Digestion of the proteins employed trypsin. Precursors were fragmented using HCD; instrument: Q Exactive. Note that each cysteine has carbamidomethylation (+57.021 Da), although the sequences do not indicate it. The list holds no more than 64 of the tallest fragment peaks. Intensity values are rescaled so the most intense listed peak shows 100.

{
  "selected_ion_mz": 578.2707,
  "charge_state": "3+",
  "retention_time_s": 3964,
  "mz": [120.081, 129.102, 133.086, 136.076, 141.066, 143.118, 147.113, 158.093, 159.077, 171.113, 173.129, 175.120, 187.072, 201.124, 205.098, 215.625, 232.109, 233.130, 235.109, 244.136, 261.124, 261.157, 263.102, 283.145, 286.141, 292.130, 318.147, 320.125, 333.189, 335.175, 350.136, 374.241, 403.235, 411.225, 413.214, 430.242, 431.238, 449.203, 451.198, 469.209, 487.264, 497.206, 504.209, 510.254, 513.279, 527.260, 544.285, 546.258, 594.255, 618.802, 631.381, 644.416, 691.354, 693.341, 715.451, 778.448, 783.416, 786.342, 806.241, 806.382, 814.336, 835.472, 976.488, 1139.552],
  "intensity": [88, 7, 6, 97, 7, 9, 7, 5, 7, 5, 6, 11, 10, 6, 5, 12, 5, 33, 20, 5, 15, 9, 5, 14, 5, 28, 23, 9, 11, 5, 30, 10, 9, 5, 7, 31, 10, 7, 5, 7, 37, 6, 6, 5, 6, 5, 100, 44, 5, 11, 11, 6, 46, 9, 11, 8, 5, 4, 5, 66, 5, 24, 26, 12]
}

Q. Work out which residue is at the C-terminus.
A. Arginine, symbol R.

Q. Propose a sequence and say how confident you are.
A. ADYFPYGIDFGGPTGR
Confidence: very high, 99%

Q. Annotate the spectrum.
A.
  175.120 y(1) +R
  333.189 y(3) +TG
  430.242 y(4) +P
  215.625 y(4)(2+)
  487.264 y(5) +G
  244.136 y(5)(2+)
  544.285 y(6) +G
  691.354 y(7) +F
  806.382 y(8) +D
  976.488 y(10) +GI
  1139.552 y(11) +Y
  618.802 y(12)(2+) +P
  187.072 b(2) +AD
  350.136 b(3) +Y
  497.206 b(4) +F
  594.255 b(5) +P
  814.336 b(7) +YG
  158.093 y(1)-NH3
  413.214 y(4)-NH3
  527.260 y(6)-NH3
  159.077 a(2)
  469.209 a(4)
  143.118 internal-GI-CO
  171.113 internal-GI
  205.098 internal-FG
  233.130 internal-PY-CO
  235.109 internal-DF-CO
  261.124 internal-PY
  263.102 internal-DF
  286.141 internal-GID
  318.147 internal-PYG
  320.125 internal-DFG
  449.203 internal-YGID
  546.258 internal-PYGID
  120.081 imm. F
  136.076 imm. Y